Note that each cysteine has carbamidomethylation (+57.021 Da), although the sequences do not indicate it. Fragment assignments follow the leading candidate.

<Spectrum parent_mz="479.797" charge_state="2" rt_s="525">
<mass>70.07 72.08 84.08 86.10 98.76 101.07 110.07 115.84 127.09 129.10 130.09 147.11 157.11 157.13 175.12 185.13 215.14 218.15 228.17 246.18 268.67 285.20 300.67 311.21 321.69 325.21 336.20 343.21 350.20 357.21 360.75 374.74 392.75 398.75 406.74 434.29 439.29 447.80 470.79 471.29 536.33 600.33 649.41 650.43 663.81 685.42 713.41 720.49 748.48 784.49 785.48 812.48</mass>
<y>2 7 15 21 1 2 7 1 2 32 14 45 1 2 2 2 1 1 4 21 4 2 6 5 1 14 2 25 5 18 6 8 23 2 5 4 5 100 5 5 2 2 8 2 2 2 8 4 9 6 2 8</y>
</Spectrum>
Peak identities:
147.11,y1
246.18,y2
285.20,b2
600.33,b5
300.67,b5^2+
713.41,b6
357.21,b6^2+
812.48,b7
406.74,b7^2+
129.10,y1-H2O
130.09,y1-NH3
228.17,y2-H2O
649.41,b6-CH4SO
748.48,b7-CH4SO
685.42,a6
784.49,a7
447.80,parent-CH4SO^2+
470.79,parent-H2O^2+
471.29,parent-NH3^2+
70.07,immonium P
72.08,immonium V
84.08,immonium K-NH3
86.10,immonium L/I
Candidate: RKPM[+15.9949]ALVK
Estimated confidence: 0.90
PTMs: oxidation on M4; Monoisotopic mass: 957.5794 Da; Share of listed intensity explained: 71%; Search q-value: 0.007; Source protein: 40S ribosomal protein S15 (100113507, A0A7M7LL64); Location: 53-60; Taxon: Nasonia vitripennis; Measured neutral mass: 957.579 Da; Residues whose order the peaks leave open: R1-K2, P3-A5

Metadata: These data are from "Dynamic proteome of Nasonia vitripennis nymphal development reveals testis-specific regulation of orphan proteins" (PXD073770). Species sampled: Nasonia vitripennis. The protein sample was treated with trypsin for digestion. The instrument in this experiment was Q Exactive HF.